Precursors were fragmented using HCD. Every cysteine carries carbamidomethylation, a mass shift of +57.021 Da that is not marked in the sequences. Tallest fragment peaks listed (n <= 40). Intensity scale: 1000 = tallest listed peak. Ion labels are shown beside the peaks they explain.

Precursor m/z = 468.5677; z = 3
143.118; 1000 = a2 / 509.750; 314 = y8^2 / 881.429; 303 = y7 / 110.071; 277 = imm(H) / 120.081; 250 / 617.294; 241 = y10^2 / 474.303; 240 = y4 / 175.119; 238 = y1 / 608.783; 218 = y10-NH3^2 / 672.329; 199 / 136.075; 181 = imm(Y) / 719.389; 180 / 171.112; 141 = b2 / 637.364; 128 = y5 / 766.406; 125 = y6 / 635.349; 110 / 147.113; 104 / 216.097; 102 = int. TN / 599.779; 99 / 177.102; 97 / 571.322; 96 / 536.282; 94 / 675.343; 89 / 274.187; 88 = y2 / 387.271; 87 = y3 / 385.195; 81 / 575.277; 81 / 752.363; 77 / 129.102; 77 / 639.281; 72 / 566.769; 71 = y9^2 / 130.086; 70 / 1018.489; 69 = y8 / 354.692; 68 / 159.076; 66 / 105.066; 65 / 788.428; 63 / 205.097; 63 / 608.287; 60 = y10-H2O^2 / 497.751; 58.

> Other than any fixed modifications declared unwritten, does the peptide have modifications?
None.

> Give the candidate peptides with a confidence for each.
GITNHDEYSLVR, secure, 99%

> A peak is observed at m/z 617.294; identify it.
The peak at m/z 617.294 is the ion y10^2, which here means the last 10 residues (TNHDEYSLVR), charge 2+.

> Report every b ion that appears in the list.
b2.

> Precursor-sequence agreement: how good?
The error is -2.0 ppm relative to the theoretical m/z of 468.5686.